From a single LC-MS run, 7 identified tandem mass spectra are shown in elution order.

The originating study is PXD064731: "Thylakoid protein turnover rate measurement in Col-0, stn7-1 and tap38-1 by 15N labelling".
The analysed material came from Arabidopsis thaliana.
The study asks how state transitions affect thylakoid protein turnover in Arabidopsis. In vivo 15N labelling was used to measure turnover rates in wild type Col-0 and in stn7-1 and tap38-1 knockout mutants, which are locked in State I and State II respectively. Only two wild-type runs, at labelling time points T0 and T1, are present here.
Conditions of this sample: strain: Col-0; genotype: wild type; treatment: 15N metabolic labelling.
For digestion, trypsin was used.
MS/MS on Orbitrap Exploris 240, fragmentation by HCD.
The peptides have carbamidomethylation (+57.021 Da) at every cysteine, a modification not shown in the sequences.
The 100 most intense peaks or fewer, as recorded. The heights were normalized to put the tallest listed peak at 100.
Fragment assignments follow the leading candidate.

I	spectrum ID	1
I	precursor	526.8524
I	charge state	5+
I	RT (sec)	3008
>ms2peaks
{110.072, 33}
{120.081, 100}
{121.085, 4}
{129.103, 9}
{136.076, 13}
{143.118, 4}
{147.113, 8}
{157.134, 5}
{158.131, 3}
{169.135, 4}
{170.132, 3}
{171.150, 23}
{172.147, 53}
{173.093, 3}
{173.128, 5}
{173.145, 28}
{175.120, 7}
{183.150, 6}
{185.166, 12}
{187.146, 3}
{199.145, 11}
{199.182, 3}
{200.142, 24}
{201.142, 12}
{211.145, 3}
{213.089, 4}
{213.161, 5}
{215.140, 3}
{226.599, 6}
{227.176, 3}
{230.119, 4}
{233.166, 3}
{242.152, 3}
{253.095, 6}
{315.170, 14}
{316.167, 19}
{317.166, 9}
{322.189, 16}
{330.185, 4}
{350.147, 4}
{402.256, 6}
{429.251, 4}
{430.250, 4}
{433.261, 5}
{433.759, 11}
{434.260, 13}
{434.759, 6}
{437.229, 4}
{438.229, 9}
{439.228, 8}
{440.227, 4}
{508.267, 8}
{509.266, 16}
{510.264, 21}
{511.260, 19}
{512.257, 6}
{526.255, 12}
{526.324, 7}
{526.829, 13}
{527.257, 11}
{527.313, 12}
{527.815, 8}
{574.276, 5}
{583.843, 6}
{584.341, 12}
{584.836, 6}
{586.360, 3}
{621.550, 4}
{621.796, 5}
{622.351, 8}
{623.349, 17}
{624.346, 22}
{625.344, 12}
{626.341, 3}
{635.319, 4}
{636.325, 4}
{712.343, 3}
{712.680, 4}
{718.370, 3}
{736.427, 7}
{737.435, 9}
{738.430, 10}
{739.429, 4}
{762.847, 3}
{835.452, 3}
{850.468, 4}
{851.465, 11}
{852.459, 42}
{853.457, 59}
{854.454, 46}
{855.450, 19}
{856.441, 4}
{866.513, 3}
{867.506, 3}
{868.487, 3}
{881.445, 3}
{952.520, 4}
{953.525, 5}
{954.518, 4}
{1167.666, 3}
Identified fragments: 175.120 = y1 +R, 322.189 = y2 +F, 574.276 = y4 +HD, 881.445 = y7 +HAV, 110.072 = imm H, 120.081 = imm F, 121.085 = imm F M+1
Best candidate: FPDHPDIATLHDNFEHAVHDFR (0.90)
Chemical formula: C119H164N34O35 | Order not shown by the fragments: F1-E15, H16-V18, H19-D20

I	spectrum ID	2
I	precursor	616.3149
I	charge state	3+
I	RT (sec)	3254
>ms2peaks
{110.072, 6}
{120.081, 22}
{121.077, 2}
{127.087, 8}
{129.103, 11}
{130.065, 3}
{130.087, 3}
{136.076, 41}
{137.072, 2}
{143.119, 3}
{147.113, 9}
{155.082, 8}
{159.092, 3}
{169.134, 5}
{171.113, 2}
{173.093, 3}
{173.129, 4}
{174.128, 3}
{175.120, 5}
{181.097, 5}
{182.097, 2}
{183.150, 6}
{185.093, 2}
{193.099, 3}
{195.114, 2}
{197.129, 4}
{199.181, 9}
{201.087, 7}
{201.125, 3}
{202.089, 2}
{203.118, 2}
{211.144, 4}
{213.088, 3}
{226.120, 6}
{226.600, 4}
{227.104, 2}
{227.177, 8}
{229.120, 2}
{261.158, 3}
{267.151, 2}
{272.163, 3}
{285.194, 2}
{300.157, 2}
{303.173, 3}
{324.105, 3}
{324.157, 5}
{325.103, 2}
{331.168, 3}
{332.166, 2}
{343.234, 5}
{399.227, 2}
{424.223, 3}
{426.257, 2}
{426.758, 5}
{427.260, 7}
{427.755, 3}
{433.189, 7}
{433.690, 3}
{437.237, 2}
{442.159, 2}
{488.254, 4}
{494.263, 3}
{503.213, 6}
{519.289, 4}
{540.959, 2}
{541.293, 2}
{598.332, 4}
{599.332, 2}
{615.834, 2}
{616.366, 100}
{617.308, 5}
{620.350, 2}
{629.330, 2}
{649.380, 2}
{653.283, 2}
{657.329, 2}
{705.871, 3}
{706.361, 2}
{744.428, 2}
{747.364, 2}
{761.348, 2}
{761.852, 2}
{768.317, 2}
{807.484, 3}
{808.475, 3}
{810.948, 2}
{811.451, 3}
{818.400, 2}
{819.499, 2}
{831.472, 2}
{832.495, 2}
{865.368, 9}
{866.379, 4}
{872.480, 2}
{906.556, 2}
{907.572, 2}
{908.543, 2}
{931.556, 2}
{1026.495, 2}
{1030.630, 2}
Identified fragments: 147.113 = y1 +K, 261.158 = y2 +N, 424.223 = y3 +Y, 653.283 = y5 +ND, 768.317 = y6 +D, 865.368 = y7 +P, 433.189 = y7(2+), 761.348 = y13(2+), 227.177 = b2 +II, 649.380 = b6, 819.499 = b8 +LG, 129.103 = y1-H2O, 130.087 = y1-NH3, 199.181 = a2, 300.157 = ELG internal, 324.157 = PPE internal, 437.237 = PPEL internal, 442.159 = PDND internal, 494.263 = PPELG internal, 657.329 = PPELGY internal, 136.076 = imm Y, 433.690 = y7(2+) M+1, 761.852 = y13(2+) M+1
Best candidate: IIVPPELGYPDNDYNK (0.99)
Chemical formula: C85H127N19O27 | Order not shown by the fragments: P4-E6, L7-G8, N12-D13

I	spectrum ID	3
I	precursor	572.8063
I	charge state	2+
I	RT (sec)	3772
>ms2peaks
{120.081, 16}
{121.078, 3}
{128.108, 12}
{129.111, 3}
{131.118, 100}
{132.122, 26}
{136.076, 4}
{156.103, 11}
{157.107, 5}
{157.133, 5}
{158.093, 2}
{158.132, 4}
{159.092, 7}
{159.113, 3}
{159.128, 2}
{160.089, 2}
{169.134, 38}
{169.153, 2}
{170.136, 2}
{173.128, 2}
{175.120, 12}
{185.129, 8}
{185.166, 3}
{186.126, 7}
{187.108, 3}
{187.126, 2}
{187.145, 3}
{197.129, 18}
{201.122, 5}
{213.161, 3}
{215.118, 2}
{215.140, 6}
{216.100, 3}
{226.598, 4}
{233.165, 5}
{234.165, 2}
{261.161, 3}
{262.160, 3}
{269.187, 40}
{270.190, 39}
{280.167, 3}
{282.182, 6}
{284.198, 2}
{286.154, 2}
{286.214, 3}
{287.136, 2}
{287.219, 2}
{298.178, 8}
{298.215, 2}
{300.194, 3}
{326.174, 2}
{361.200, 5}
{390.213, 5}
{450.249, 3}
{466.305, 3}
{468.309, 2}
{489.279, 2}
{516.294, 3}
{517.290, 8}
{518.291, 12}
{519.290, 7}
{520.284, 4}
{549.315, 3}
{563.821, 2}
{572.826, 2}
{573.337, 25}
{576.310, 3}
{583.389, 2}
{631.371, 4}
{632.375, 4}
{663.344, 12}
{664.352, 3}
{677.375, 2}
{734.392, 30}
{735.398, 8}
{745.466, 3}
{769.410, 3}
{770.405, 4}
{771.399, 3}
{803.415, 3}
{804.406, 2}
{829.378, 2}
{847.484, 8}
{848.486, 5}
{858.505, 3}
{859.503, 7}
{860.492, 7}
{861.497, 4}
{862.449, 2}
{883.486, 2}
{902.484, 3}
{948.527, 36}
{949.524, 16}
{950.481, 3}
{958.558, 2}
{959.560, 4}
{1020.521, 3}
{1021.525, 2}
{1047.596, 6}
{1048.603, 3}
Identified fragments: 175.120 = y1 +R, 361.200 = y2 +W, 803.415 = y6, 902.484 = y7 +V, 158.093 = y1-NH3, 215.140 = a2, 159.092 = imm W
Best candidate: ELVDLVDWR (0.90)
Chemical formula: C52H81N13O16 | Order not shown by the fragments: E1-L2, D4-D7

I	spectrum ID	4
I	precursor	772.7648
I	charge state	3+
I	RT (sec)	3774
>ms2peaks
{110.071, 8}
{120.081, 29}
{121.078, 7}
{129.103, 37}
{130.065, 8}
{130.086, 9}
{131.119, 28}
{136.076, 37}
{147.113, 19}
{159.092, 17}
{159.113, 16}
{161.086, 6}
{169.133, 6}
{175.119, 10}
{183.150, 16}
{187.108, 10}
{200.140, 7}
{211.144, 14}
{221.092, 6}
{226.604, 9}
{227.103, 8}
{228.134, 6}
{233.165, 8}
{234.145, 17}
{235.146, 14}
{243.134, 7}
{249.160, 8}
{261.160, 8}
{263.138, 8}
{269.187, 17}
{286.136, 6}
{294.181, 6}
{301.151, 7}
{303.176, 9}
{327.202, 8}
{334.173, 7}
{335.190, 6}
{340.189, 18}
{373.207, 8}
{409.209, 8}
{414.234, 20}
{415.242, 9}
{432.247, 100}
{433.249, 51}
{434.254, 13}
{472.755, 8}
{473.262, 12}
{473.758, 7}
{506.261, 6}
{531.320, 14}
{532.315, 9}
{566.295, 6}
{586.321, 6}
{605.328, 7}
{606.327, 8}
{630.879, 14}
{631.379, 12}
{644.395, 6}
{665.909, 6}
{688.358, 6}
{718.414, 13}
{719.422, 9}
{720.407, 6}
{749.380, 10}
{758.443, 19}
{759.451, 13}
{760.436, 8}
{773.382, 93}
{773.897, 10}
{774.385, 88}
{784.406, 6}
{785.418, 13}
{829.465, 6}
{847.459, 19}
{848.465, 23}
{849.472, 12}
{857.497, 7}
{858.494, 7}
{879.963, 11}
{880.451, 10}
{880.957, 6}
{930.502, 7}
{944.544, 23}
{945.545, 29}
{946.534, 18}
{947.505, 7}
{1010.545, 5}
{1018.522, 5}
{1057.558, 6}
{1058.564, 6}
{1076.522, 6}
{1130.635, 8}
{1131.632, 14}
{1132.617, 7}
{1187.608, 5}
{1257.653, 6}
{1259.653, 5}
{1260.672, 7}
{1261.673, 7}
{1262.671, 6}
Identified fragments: 147.113 = y1 +K, 234.145 = y2 +S, 335.190 = y3 +T, 432.247 = y4 +P, 531.320 = y5 +V, 644.395 = y6 +L, 758.443 = y7 +N, 857.497 = y8 +V, 944.544 = y9 +S, 1130.635 = y11 +SV, 263.138 = b2 +VY, 506.261 = b4 +KD, 605.328 = b5 +V, 718.414 = b6 +I, 847.459 = b7 +E, 472.755 = b8(2+) +P, 129.103 = y1-H2O, 130.086 = y1-NH3, 159.092 = y3-H2O(2+), 414.234 = y4-H2O, 301.151 = SVN internal, 327.202 = VNL internal, 340.189 = IEP internal, 373.207 = SVSV internal, 136.076 = imm Y, 433.249 = y4 M+1, 434.254 = y4 M+2, 719.422 = b6 M+1, 759.451 = y7 M+1, 858.494 = y8 M+1
Best candidate: VYKDVIEPLESVSVNLVPTSK (0.99)
Chemical formula: C105H174N24O34 | Taxon: Arabidopsis thaliana | Order not shown by the fragments: V1-Y2, K3-D4, L9-E10, S11-V12

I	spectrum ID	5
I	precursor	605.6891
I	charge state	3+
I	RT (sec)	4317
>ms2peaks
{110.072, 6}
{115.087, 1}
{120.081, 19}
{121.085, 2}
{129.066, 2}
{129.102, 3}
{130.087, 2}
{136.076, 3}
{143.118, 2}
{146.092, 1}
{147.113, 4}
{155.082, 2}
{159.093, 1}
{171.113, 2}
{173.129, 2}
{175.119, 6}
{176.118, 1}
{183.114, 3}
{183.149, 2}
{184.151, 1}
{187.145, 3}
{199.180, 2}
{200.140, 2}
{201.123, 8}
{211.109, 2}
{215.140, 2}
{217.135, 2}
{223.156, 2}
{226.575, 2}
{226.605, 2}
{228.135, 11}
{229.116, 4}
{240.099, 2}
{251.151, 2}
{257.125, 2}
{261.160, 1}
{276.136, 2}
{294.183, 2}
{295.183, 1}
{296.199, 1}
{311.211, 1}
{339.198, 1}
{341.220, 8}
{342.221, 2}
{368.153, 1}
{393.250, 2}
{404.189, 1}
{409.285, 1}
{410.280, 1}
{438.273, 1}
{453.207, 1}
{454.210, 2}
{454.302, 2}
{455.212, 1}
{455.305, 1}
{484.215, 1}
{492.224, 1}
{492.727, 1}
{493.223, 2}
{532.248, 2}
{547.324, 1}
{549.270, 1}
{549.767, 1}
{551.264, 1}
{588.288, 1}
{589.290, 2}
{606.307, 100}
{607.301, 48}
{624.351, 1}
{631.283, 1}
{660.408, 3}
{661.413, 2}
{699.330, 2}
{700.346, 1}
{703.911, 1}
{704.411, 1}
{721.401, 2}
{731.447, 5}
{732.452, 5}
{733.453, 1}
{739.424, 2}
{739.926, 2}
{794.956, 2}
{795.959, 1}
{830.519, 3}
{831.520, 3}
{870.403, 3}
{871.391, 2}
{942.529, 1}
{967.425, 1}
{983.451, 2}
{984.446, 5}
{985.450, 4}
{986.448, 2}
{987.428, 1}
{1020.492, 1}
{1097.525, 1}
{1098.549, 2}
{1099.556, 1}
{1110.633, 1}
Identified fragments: 147.113 = y1 +K, 294.183 = y2 +F, 393.250 = y3 +V, 660.408 = y6 +GPI, 731.447 = y7 +A, 830.519 = y8 +V, 228.135 = b2 +LN, 341.220 = b3 +L, 454.302 = b4 +I, 129.102 = y1-H2O, 130.087 = y1-NH3, 211.109 = b2-NH3, 200.140 = a2, 120.081 = imm F, 121.085 = imm F M+1, 342.221 = b3 M+1, 455.305 = b4 M+1, 661.413 = y6 M+1, 732.452 = y7 M+1, 733.453 = y7 M+2
Best candidate: LNLIFQQQVAGPIVFK (0.99)
Chemical formula: C87H139N21O21 | Order not shown by the fragments: L1-N2, F5-Q8, G11-I13

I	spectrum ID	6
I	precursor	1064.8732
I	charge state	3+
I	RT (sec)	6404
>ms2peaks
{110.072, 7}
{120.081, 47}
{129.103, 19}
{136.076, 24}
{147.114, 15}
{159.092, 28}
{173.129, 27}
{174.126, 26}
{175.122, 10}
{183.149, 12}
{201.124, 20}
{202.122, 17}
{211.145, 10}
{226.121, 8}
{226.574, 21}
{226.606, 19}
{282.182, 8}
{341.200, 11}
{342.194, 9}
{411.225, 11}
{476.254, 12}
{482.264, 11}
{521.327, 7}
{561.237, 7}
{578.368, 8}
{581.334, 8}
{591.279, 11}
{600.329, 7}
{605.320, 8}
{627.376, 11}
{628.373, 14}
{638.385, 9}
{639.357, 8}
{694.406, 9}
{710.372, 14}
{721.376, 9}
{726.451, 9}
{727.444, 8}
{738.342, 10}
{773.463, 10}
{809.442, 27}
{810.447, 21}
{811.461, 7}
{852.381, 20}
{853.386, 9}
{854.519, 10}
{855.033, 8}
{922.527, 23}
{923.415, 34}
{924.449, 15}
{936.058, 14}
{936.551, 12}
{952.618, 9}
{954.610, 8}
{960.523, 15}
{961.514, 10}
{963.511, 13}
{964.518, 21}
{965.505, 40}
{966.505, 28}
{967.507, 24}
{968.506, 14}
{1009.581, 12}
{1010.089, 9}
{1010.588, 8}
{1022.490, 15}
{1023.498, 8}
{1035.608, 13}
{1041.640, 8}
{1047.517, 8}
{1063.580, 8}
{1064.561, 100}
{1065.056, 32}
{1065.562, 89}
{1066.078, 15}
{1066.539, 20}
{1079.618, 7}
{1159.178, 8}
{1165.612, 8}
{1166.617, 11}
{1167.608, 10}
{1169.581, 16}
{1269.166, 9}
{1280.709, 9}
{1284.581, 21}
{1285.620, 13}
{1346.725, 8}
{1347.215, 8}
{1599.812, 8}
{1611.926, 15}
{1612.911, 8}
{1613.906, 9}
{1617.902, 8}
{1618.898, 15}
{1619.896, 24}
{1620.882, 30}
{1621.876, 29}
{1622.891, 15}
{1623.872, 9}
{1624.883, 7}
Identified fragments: 147.114 = y1 +K, 476.254 = y4 +NSQ, 591.279 = y5 +D, 738.342 = y6 +F, 852.381 = y7 +N, 923.415 = y8 +A, 1022.490 = y9 +V, 1169.581 = y10 +F, 1284.581 = y11 +D, 710.372 = b7, 809.442 = b8 +V, 922.527 = b9 +L, 1035.608 = b10 +L, 129.103 = y1-H2O, 201.124 = a2, 282.182 = PLA internal, 411.225 = PLAE internal, 482.264 = PLAEA internal, 581.334 = PLAEAV internal, 120.081 = imm F, 810.447 = b8 M+1, 853.386 = y7 M+1, 1023.498 = y9 M+1
Best candidate: LDPLAEAVLLSDLDQDTVDFVANFDNSQK (0.90)
Chemical formula: C140H218N34O51 | Order not shown by the fragments: L1-A7, S11-V18, N26-Q28

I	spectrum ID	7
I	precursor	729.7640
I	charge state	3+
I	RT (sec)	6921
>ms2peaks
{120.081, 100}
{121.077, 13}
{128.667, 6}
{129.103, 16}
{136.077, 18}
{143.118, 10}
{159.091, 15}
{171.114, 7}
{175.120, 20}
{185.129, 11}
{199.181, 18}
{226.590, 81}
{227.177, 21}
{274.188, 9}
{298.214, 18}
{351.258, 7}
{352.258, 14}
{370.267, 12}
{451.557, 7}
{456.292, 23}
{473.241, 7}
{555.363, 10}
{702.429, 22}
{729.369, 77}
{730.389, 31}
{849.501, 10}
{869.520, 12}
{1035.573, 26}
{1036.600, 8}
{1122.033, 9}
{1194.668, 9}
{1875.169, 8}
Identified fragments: 175.120 = y1 +R, 456.292 = y4 +PAL, 555.363 = y5 +V, 702.429 = y6 +F, 849.501 = y7 +F, 1035.573 = y9 +GE, 227.177 = b2 +IL, 298.214 = b3 +A, 869.520 = b8, 199.181 = a2, 143.118 = AV-CO internal, 171.114 = AV internal, 185.129 = LA internal, 473.241 = PDFL internal, 120.081 = imm F
Best candidate: ILAVPDFLLAVGEFFVPALR (0.90)
Chemical formula: C108H167N23O25 | Order not shown by the fragments: V4-L8, L9-V11, G12-E13, P17-L19